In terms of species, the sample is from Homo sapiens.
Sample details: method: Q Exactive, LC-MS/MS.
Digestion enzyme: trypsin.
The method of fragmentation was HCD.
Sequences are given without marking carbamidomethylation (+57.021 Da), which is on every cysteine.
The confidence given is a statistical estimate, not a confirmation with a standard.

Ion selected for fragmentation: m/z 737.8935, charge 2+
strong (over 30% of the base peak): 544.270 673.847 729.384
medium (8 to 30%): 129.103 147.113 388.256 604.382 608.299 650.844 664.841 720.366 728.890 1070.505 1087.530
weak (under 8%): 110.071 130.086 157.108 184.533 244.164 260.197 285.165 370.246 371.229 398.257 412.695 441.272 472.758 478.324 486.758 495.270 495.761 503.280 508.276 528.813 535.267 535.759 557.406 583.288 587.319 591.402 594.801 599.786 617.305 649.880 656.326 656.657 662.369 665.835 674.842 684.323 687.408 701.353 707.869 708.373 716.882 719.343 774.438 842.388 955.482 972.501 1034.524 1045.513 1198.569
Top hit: RQRMESALDQLK
Probability: 99%
Mods: none
Chemical formula: C60H107N21O20S
Calculated mass: 1473.7722 Da
Backbone bonds with an ion: 8 of 11
Source protein: Transaldolase (TALDO1, P37837)
Protein positions: 8-19
Neutral mass: 1473.772 Da
Stretches of unproven order: R1-Q2, M4-E5, A7-L8
Peak assignments:
b9^2: 544.27
prec-17^2: 729.38
prec-18^2: 728.89
b10^2: 608.30
y3: 388.26
b9: 1087.53
b11^2: 664.84
y1-18: 129.10
y1: 147.11
y11-18^2: 650.84
b9-17: 1070.51
b9-17^2: 535.76
y3-18: 370.25
y7: 774.44
y3-17: 371.23
y2: 260.20
y1-17: 130.09
b5: 701.35
b10-17^2: 599.79
y4: 503.28
b10-17: 1198.57
b8: 972.50
b9-18^2: 535.27
b8-17: 955.48
b7-17: 842.39
b5-17: 684.32
y6: 687.41
b2: 285.17
b3: 441.27
y9: 1034.52
b8^2: 486.76
b11-17^2: 656.33